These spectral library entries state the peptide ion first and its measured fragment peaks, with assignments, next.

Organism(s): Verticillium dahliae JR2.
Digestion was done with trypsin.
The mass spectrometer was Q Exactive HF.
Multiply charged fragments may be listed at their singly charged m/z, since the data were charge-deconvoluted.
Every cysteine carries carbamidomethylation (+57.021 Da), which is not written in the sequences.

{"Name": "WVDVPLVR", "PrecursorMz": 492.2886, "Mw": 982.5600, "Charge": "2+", "peakList": [
  {"mz": 70.066, "intensity": 8.1, "annotation": "imm. P"},
  {"mz": 72.081, "intensity": 17.9, "annotation": "imm. V"},
  {"mz": 77.066, "intensity": 2.1},
  {"mz": 77.750, "intensity": 1.4},
  {"mz": 84.045, "intensity": 2.1},
  {"mz": 84.081, "intensity": 6.2},
  {"mz": 86.097, "intensity": 33.6, "annotation": "imm. L/I"},
  {"mz": 87.056, "intensity": 1.6},
  {"mz": 87.178, "intensity": 1.4},
  {"mz": 101.072, "intensity": 1.9},
  {"mz": 102.055, "intensity": 1.5},
  {"mz": 104.459, "intensity": 1.2},
  {"mz": 110.072, "intensity": 8.2},
  {"mz": 112.087, "intensity": 1.6, "annotation": "imm. R-17"},
  {"mz": 119.938, "intensity": 1.3},
  {"mz": 120.081, "intensity": 13.5},
  {"mz": 127.087, "intensity": 2.3},
  {"mz": 129.103, "intensity": 13.6},
  {"mz": 130.065, "intensity": 12.7},
  {"mz": 130.086, "intensity": 3.2},
  {"mz": 132.081, "intensity": 8.8},
  {"mz": 136.076, "intensity": 11.0},
  {"mz": 144.081, "intensity": 2.5},
  {"mz": 147.113, "intensity": 6.9},
  {"mz": 157.060, "intensity": 1.4},
  {"mz": 159.077, "intensity": 2.3},
  {"mz": 159.092, "intensity": 52.1, "annotation": "imm. W"},
  {"mz": 159.113, "intensity": 23.8},
  {"mz": 160.075, "intensity": 2.7},
  {"mz": 167.093, "intensity": 2.6},
  {"mz": 170.060, "intensity": 34.3},
  {"mz": 175.119, "intensity": 23.5, "annotation": "y1"},
  {"mz": 183.150, "intensity": 2.2, "annotation": "int PL-28"},
  {"mz": 184.113, "intensity": 1.8},
  {"mz": 186.128, "intensity": 13.0},
  {"mz": 187.087, "intensity": 12.3},
  {"mz": 187.108, "intensity": 5.2},
  {"mz": 188.968, "intensity": 1.7},
  {"mz": 201.122, "intensity": 1.8},
  {"mz": 211.144, "intensity": 6.8, "annotation": "int PL"},
  {"mz": 213.139, "intensity": 13.3},
  {"mz": 215.140, "intensity": 6.8},
  {"mz": 223.008, "intensity": 6.0},
  {"mz": 241.134, "intensity": 47.1},
  {"mz": 242.666, "intensity": 2.8, "annotation": "y4^2+"},
  {"mz": 243.134, "intensity": 1.7},
  {"mz": 257.161, "intensity": 2.9, "annotation": "y2-17"},
  {"mz": 258.161, "intensity": 85.3, "annotation": "a2"},
  {"mz": 269.128, "intensity": 11.2},
  {"mz": 286.155, "intensity": 8.0, "annotation": "b2"},
  {"mz": 364.873, "intensity": 1.4},
  {"mz": 366.143, "intensity": 6.0},
  {"mz": 384.154, "intensity": 11.8},
  {"mz": 387.273, "intensity": 1.9, "annotation": "y3"},
  {"mz": 401.180, "intensity": 12.0, "annotation": "b3"},
  {"mz": 425.237, "intensity": 1.5},
  {"mz": 455.234, "intensity": 1.4},
  {"mz": 467.295, "intensity": 6.8, "annotation": "y4-17"},
  {"mz": 483.774, "intensity": 1.8, "annotation": "p-17^2+"},
  {"mz": 484.326, "intensity": 64.6, "annotation": "y4"},
  {"mz": 583.394, "intensity": 56.7, "annotation": "y5"},
  {"mz": 681.394, "intensity": 1.8, "annotation": "y6-17"},
  {"mz": 698.421, "intensity": 100.0, "annotation": "y6"},
  {"mz": 797.484, "intensity": 27.1, "annotation": "y7"}
]}
Estimated confidence: 99%